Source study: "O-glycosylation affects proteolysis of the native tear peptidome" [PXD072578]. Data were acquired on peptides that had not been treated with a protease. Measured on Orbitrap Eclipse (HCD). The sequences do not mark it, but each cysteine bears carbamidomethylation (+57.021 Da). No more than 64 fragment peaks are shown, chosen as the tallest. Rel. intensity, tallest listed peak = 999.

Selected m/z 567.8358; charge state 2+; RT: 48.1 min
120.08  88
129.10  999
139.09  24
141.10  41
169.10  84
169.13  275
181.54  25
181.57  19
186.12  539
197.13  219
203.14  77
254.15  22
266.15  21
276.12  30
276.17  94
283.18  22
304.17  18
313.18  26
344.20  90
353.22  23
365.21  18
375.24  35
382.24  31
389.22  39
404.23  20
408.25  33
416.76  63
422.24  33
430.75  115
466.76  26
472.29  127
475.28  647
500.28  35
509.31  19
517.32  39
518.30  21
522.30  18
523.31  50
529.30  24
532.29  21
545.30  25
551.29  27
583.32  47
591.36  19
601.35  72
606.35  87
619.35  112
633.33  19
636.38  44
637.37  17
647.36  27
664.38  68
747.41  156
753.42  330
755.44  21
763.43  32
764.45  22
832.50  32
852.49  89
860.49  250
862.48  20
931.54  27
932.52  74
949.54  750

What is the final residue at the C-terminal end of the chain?
Alanine, i.e. A.

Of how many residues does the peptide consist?
Number of residues: 10.

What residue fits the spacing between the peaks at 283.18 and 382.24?
Gap of 99.06 observed, consistent with residue mass 99.07 for valine (V).

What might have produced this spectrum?
GKPVFKFQLA
Confidence: 0.99

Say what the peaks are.
imm(F) (120.08), b2-17 (169.10), internal PV-28 (169.13), b2 (186.12), internal PV (197.13), y2 (203.14), b3-17 (266.15), internal FK (276.17), b3 (283.18), y3-18 (313.18), internal PVF (344.20), b4-17 (365.21), internal VFK (375.24), b4 (382.24), b8^2 (466.76), internal KPVF (472.29), y8^2 (475.28), b9^2 (523.31), b5 (529.30), internal FKFQ (551.29), y5 (606.35), internal PVFKF (619.35), internal PVFKFQ (747.41), y6 (753.42), y7 (852.49), b8 (932.52), y8 (949.54)

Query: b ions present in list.
b2, b3, b4, b5, b8 and b9.

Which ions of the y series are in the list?
y2, y5, y6, y7 and y8.

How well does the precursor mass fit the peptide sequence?
Error -2.3 ppm vs. calculated m/z 567.8371.